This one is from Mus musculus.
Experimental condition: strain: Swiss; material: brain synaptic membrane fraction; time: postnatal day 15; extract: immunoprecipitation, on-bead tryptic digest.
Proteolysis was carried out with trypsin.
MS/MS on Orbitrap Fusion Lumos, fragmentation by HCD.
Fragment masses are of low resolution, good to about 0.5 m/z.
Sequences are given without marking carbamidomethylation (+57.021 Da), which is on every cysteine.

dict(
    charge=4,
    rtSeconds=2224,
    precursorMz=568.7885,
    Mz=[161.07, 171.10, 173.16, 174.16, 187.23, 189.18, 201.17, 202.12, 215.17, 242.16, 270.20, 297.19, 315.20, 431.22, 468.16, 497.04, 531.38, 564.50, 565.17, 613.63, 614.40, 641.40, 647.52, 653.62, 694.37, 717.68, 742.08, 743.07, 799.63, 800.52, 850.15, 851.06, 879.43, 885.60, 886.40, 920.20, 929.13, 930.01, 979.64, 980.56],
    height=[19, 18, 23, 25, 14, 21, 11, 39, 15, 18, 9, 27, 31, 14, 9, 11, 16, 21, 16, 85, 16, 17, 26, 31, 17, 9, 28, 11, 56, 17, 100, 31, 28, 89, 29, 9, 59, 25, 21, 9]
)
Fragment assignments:
850.15 y14^2
885.60 y15^2
613.63 y10^2
929.13 y16^2
799.63 y13^2
202.12 b2
653.62 y17^3
315.20 b3
742.08 y12^2
297.19 b3-18
174.16 a2
979.64 y17^2
641.40 b12^2
Potential peptides:
1. NSITSATDEQPHIGNYRLQK	very high
Monoisotopic mass: 2271.1244 Da; Error: +0.2 ppm; Matched intensity: 57%; Bond coverage: 9 of 19; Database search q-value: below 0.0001; Source protein: Serine/threonine-protein kinase MARK1 (Mark1, Q8VHJ5); Observed mass: 2271.125 Da; Order taken from the database: N1-S2, E9-Q10, P11-H12, I13-K20